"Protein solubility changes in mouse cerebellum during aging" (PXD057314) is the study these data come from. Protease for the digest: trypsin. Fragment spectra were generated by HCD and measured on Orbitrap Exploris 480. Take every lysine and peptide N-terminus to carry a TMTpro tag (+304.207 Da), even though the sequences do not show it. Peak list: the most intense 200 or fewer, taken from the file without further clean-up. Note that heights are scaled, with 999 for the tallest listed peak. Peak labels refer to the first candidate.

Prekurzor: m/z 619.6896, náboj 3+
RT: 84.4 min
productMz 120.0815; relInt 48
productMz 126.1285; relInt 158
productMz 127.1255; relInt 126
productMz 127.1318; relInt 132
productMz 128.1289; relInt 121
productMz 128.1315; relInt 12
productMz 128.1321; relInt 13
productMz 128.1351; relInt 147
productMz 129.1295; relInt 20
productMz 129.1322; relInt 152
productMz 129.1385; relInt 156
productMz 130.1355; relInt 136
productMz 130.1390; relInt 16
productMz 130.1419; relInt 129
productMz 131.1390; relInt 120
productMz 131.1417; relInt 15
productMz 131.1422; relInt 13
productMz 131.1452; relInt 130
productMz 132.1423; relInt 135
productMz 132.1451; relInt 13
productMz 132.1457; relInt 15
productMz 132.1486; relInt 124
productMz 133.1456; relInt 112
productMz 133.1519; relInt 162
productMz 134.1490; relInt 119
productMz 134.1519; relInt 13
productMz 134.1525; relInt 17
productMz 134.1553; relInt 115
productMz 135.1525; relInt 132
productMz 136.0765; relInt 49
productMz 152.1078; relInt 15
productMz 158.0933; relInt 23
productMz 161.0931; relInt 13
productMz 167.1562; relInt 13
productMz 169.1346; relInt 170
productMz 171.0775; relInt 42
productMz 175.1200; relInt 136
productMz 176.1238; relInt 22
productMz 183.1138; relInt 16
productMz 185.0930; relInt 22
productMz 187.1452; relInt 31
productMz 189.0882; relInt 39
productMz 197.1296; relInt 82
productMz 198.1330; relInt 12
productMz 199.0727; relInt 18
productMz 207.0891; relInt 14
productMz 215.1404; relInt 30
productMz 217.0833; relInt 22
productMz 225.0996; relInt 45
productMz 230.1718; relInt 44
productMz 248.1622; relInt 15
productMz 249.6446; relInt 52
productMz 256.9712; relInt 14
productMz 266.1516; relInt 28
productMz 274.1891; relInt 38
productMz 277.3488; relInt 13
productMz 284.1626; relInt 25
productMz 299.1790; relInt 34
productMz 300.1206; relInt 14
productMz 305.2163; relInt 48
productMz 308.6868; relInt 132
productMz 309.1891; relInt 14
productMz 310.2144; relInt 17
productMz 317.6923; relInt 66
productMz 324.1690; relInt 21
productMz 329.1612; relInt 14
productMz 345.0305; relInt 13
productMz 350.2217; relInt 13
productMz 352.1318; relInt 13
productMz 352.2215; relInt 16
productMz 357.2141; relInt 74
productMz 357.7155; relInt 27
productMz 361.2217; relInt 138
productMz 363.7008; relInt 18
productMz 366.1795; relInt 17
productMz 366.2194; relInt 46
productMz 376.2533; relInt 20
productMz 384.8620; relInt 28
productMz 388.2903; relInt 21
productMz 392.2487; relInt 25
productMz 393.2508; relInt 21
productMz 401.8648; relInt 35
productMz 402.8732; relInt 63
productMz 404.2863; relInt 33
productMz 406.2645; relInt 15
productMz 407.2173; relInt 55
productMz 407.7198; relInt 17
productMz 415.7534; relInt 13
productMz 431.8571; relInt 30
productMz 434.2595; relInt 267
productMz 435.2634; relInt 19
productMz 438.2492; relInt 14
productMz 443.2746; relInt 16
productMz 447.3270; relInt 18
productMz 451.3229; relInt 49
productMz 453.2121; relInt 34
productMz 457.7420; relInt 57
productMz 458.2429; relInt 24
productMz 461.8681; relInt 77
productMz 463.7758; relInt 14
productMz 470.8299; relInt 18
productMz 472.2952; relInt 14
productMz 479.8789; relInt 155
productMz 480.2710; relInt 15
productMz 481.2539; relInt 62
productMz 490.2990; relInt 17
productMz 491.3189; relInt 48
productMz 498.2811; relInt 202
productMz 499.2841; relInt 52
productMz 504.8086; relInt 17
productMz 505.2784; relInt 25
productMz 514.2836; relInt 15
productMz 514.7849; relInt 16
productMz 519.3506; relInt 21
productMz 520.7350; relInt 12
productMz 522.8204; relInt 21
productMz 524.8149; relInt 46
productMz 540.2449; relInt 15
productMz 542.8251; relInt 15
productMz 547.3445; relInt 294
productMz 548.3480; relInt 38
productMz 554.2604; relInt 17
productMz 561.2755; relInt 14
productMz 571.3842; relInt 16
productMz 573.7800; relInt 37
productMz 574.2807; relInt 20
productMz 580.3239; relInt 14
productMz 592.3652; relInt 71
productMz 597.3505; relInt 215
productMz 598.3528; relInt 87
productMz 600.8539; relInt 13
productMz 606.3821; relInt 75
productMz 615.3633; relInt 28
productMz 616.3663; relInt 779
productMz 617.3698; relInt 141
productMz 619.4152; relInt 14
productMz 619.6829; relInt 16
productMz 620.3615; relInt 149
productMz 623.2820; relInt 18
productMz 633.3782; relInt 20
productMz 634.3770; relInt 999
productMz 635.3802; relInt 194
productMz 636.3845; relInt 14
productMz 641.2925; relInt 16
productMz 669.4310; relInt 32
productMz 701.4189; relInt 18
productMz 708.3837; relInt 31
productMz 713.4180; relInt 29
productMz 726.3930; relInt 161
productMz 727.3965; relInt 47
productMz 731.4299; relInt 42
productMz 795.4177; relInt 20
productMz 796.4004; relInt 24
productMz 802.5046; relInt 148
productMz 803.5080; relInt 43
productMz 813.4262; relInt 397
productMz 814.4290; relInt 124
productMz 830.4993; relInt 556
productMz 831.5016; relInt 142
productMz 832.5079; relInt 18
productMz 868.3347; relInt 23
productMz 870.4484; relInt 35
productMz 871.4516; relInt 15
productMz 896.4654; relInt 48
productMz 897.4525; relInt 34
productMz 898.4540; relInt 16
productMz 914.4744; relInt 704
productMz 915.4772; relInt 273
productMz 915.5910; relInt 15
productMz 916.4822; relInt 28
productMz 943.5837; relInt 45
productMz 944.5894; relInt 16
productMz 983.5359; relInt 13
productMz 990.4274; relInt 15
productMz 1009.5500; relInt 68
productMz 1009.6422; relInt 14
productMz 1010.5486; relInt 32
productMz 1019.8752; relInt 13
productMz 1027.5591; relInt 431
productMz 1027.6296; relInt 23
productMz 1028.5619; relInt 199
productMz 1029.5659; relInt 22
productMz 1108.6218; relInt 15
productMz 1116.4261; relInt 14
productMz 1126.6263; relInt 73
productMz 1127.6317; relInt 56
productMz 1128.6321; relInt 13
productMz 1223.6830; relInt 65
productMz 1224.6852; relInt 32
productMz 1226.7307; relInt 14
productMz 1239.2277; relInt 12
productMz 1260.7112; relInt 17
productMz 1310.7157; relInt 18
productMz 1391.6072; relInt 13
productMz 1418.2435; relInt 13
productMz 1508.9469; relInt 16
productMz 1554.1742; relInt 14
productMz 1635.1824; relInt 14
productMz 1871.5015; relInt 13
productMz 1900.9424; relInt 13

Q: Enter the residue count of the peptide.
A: 14 residues in total.

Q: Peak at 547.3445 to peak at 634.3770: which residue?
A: Spacing 87.0325 -> serine (S), residue mass 87.0320.

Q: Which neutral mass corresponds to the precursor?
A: Take the m/z, subtract 1.00728, multiply what remains by 3, and you get 1856.047 Da.

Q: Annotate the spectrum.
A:
126.1285 reporter
127.1255 reporter
127.1318 reporter
128.1289 reporter
128.1315 reporter
128.1321 reporter
128.1351 reporter
129.1295 reporter
129.1322 reporter
129.1385 reporter
130.1355 reporter
130.1390 reporter
130.1419 reporter
131.1390 reporter
131.1417 reporter
131.1422 reporter
131.1452 reporter
132.1423 reporter
132.1451 reporter
132.1457 reporter
132.1486 reporter
133.1456 reporter
133.1519 reporter
134.1490 reporter
134.1519 reporter
134.1525 reporter
134.1553 reporter
135.1525 reporter
158.0933 y1-NH3
161.0931 int. TS-CO
169.1346 int. PV-CO
171.0775 int. TS-H2O
175.1200 y1
176.1238 y1 M+1
185.0930 int. SP
187.1452 int. LT-CO
189.0882 int. TS
197.1296 int. PV
198.1330 int. PV M+1
199.0727 int. SE-H2O
207.0891 int. HS-H2O
215.1404 int. LT
217.0833 int. SE
225.0996 int. HS
249.6446 y4^2+
266.1516 int. SPV-H2O
274.1891 y2
284.1626 int. SPV
299.1790 y5^2+
305.2163 whole tag
310.2144 int. PVL
324.1690 int. VHS
361.2217 y3
363.7008 y6^2+
366.1795 int. EVH
406.2645 a1
407.2173 y7^2+
407.7198 y7^2+ M+1
434.2595 b1
435.2634 b1 M+1
453.2121 int. SEVH
457.7420 y8^2+
458.2429 y8^2+ M+1
480.2710 y4-H2O
481.2539 y4-NH3
498.2811 y4
499.2841 y4 M+1
505.2784 y9-H2O^2+
514.2836 y9^2+
514.7849 y9^2+ M+1
519.3506 a2
547.3445 b2
548.3480 b2 M+1
580.3239 y5-NH3
597.3505 y5
598.3528 y5 M+1
606.3821 a3
616.3663 b3-H2O
617.3698 b3-H2O M+1
634.3770 b3
635.3802 b3 M+1
636.3845 b3 M+2
708.3837 y6-H2O
713.4180 b4-H2O
726.3930 y6
727.3965 y6 M+1
731.4299 b4
795.4177 y7-H2O
796.4004 y7-NH3
802.5046 a5
803.5080 a5 M+1
813.4262 y7
814.4290 y7 M+1
830.4993 b5
831.5016 b5 M+1
832.5079 b5 M+2
896.4654 y8-H2O
897.4525 y8-NH3
898.4540 y8-NH3 M+1
914.4744 y8
915.4772 y8 M+1
915.5910 a6
916.4822 y8 M+2
943.5837 b6
944.5894 b6 M+1
1009.5500 y9-H2O
1010.5486 y9-H2O M+1
1027.5591 y9
1028.5619 y9 M+1
1029.5659 y9 M+2
1108.6218 y10-H2O
1126.6263 y10
1127.6317 y10 M+1
1128.6321 y10 M+2
1223.6830 y11
1224.6852 y11 M+1
1260.7112 b9
1310.7157 y12

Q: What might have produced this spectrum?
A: ELSPVLTSEVHSVR (confidence 99%)

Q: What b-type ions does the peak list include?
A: b1, b2, b3, b4, b5, b6 and b9.

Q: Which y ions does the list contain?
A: y1, y2, y3, y4, y5, y6, y7, y8, y9, y10, y11 and y12.